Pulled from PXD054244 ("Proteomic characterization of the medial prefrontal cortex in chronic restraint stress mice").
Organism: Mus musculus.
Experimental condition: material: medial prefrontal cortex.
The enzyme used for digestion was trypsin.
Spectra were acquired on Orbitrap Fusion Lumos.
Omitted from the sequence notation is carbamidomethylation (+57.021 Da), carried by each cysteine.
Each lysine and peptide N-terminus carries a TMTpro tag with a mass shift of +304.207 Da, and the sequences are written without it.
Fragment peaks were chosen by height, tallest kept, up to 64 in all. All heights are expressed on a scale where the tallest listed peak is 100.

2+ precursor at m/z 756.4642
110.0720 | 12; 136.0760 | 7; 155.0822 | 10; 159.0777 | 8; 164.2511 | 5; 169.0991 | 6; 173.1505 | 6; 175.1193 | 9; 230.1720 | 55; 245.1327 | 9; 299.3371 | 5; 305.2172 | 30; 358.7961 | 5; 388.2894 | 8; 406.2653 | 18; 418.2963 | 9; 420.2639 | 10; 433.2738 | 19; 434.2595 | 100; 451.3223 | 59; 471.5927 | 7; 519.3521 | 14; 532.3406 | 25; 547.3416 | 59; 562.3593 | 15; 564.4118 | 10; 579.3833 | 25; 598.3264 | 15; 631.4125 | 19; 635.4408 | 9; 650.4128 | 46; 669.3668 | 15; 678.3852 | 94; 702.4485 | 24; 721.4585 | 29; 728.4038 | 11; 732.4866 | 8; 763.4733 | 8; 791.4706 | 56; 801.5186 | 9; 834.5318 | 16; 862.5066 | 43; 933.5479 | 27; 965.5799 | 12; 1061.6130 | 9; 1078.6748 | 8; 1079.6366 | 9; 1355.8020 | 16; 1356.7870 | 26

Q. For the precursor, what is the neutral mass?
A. The m/z less the proton mass (1.00728), all multiplied by 2, is 1510.914 Da.

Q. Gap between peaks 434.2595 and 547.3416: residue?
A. Gap 113.0821: leucine or isoleucine (L/I), residue mass 113.0841.

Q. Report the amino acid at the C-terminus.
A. K (lysine).

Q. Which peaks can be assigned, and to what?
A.
245.1327 internal IM
305.2172 tag ion
406.2653 a1
434.2595 b1
451.3223 y1
519.3521 a2
547.3416 b2
562.3593 y2-17
579.3833 y2
650.4128 y3
678.3852 b3
721.4585 y4
763.4733 a4
791.4706 b4
834.5318 y5
862.5066 b5
933.5479 b6
965.5799 y6
1061.6130 b7
1078.6748 y7

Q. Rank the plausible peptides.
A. EIMIAAQK (prob. 0.99)